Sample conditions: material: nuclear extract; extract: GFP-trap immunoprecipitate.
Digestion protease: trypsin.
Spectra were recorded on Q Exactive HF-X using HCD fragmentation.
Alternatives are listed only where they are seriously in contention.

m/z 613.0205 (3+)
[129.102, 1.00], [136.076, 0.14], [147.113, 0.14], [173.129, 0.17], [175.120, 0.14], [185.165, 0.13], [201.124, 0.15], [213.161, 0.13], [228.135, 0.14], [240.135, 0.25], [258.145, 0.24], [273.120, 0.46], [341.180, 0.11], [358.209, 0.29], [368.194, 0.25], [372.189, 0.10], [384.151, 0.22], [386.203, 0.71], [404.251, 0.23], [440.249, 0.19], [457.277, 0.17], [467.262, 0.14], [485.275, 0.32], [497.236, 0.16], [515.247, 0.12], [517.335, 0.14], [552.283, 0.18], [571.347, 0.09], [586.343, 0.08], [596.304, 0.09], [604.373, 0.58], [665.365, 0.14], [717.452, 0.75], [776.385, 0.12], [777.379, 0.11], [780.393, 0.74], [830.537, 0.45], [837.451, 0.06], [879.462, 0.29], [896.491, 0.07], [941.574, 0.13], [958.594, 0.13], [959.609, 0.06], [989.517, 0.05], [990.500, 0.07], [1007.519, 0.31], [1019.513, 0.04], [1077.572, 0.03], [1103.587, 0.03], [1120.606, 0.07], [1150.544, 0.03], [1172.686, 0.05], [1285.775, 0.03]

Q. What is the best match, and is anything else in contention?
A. KEFFLDVQILSLKEK, 99%

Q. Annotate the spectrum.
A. 129.102 y1-H2O, 147.113 y1, 173.129 internal LS-CO, 201.124 internal LS, 228.135 internal VQ, 240.135 b2-H2O, 258.145 b2, 404.251 y3, 517.335 y4, 552.283 b4, 604.373 y5, 665.365 b5, 717.452 y6, 780.393 b6, 830.537 y7, 879.462 b7, 941.574 y8-NH3, 958.594 y8, 989.517 b8-H2O, 990.500 b8-NH3, 1007.519 b8, 1103.587 b9-NH3, 1120.606 b9, 1172.686 y10, 1285.775 y11

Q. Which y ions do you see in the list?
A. y1, y3, y4, y5, y6, y7, y8, y10 and y11.